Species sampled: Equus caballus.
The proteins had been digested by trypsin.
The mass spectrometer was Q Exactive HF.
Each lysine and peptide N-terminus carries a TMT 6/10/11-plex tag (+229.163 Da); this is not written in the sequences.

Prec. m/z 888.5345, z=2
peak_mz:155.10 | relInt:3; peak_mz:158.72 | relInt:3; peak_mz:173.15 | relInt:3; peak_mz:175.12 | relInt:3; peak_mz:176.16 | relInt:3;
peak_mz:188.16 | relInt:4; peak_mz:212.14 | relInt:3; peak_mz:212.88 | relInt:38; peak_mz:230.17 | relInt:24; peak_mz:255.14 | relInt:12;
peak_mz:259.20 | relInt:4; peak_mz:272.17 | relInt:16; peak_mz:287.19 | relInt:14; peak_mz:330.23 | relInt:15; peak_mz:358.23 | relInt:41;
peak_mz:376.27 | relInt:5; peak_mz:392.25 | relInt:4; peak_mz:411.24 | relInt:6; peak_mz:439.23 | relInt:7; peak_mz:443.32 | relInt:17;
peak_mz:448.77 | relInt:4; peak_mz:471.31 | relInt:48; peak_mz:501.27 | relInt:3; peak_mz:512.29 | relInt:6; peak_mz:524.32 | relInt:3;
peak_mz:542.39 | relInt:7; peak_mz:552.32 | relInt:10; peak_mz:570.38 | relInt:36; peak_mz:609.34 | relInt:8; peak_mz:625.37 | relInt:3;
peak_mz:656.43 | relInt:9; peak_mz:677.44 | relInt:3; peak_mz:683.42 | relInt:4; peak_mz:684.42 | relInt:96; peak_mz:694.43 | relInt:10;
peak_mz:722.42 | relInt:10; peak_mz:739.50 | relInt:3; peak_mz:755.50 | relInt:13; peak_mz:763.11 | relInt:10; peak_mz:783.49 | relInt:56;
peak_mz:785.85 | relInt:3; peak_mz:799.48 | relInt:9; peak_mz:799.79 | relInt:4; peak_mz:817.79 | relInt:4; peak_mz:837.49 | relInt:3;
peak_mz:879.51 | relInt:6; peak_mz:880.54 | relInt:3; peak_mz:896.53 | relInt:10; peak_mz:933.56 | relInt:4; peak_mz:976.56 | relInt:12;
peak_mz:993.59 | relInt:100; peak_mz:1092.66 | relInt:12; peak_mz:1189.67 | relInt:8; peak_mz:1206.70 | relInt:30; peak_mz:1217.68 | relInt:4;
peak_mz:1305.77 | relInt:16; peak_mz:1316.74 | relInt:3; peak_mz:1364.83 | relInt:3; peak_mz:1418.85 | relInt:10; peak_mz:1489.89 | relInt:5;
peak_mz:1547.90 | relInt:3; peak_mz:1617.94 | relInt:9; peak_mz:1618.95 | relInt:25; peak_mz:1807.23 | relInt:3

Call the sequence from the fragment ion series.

The precursor m/z of 888.5345 at charge 2+ translates to a neutral mass of 1775.054 Da.

Starting from water plus a proton (19.018), the y series reads from the C-terminus:
y1 175.12: +156.10 = R
y2 272.17: +97.05 = P
y(n) 799.48: +527.31 = a stretch that the mass alone does not identify
y(n) 896.53: +97.05 = P
y(n) 993.59: +97.06 = P
y(n) 1092.66: +99.07 = V
y(n) 1206.70: +114.04 = N
y(n) 1305.77: +99.07 = V
y(n) 1418.85: +113.08 = L/I
y(n) 1489.89: +71.04 = A
The gap from the last y ion to the whole peptide (MH+) is 286.17, which corresponds to G with the terminal +229.16

Start at 1.007 (a proton) and follow the b series from the N-terminus:
b1 287.19: +286.18 = G with the terminal +229.16
b2 358.23: +71.04 = A
b3 471.31: +113.08 = L/I
b4 570.38: +99.07 = V
b5 684.42: +114.04 = N
b6 783.49: +99.07 = V
b7 880.54: +97.05 = P

Reading, N- to C-terminus: GALVNVPP{527.31}PR (unresolved stretches are given as masses). L is written for L/I.

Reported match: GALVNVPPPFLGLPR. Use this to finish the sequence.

- PFLGL: calculated 527.311, observed 527.31
Calculated mass 1775.066 Da; observed 1775.054 Da.

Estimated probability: 99%
Ion assignments: 175.12 = y1, 230.17 = intact tag, 255.14 = y2-NH3, 259.20 = a1, 272.17 = y2, 287.19 = b1, 330.23 = a2, 358.23 = b2, 439.23 = PPPF internal, 443.32 = a3, 448.77 = y8(2+), 471.31 = b3, 512.29 = PPFLG internal, 542.39 = a4, 552.32 = PPPFL internal, 570.38 = b4, 609.34 = PPPFLG internal, 625.37 = PPFLGL internal, 656.43 = a5, 684.42 = b5, 755.50 = a6, 783.49 = b6, 799.48 = y7, 879.51 = y8-NH3, 880.54 = b7, 896.53 = y8, 976.56 = y9-NH3, 993.59 = y9, 1092.66 = y10, 1189.67 = y11-NH3, 1206.70 = y11, 1305.77 = y12, 1418.85 = y13, 1489.89 = y14